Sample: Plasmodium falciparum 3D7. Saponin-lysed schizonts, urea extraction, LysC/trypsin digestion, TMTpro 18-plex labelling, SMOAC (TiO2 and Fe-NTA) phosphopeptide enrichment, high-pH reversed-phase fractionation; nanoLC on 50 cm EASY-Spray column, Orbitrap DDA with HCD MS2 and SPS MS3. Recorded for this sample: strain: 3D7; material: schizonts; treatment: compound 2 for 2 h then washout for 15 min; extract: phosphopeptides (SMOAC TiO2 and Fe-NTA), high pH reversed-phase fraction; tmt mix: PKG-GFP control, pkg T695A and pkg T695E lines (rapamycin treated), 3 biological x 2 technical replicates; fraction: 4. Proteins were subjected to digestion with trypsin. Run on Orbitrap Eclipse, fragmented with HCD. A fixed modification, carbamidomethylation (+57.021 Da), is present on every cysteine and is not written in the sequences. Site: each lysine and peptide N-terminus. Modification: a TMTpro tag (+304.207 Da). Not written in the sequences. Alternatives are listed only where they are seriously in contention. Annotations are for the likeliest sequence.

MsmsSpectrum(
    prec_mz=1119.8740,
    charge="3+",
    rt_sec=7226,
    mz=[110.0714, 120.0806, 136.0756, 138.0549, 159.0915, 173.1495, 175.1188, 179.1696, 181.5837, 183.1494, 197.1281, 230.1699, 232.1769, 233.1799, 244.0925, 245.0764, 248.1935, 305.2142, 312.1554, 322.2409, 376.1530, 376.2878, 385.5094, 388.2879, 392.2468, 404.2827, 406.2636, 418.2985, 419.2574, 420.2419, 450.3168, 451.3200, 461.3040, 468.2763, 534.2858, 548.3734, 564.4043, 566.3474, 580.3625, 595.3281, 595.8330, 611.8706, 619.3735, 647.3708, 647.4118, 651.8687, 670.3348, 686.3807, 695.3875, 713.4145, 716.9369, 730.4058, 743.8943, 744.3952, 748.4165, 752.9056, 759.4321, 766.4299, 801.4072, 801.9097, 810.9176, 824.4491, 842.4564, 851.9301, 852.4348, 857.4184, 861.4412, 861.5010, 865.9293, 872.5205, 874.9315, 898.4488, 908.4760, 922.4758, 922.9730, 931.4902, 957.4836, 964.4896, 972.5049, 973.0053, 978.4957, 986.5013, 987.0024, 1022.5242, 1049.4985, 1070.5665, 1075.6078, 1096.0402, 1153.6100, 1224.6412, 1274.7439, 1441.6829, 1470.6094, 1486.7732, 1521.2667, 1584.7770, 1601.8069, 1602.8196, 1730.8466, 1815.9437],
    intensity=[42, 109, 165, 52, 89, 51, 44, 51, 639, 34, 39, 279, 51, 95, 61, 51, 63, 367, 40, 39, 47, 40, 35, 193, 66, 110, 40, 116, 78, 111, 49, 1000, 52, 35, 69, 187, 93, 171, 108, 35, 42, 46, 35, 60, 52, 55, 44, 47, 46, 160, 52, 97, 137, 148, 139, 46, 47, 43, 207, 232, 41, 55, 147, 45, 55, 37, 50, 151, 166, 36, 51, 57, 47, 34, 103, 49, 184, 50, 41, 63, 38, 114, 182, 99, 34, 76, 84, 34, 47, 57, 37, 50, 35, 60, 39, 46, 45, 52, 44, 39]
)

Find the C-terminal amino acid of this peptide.
Residue: lysine (K).

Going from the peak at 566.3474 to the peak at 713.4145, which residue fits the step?
The peaks are 147.0671 apart, matching phenylalanine (F) with residue mass 147.0684.

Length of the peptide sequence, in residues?
Number of residues: 23.

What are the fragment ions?
y1 +K	451.3200
y2 +D	566.3474
y3 +F	713.4145
y4 +E	842.4564
y5 +D	957.4836
y6 +I	1070.5665
b1 +V	404.2827
b3 +SR	647.4118
b7	1075.6078
b8++ +N	595.3281
b9++ +L	651.8687
y4-H2O	824.4491
y7-CH4SO	1153.6100
y8-CH4SO	1224.6412
b4-NH3	759.4321
b5-NH3	872.5205
b10-H3PO4++	686.3807
b11-H3PO4	1486.7732
b11-H3PO4++	743.8943
b12-H3PO4	1601.8069
b12-H3PO4++	801.4072
b13-H3PO4	1730.8466
b13-H3PO4++	865.9293
b14-H3PO4++	922.4758
b15-H3PO4++	986.5013
a1	376.2878
int M[Oxidation]ID	376.1530
immonium F	120.0806
whole tag	305.2142
b8++ isotope	595.8330
b11-H3PO4++ isotope	744.3952
b12-H3PO4++ isotope	801.9097
b15-H3PO4++ isotope	987.0024
b12-H3PO4 isotope	1602.8196

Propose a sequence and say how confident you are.
VSRELGENLS[Phospho]DDELQAM[Oxidation]IDEFDK (very high)

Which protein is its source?
Centrin-3 (PF3D7_1027700.2, A0A143ZXT2), residues 136 to 158 (other genes whose proteins hold it: 1).

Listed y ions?
y1, y2, y3, y4, y5 and y6.

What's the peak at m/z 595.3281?
Peak m/z 595.3281 -> b8++: the first 8 residues (VSRELGEN), charge 2+.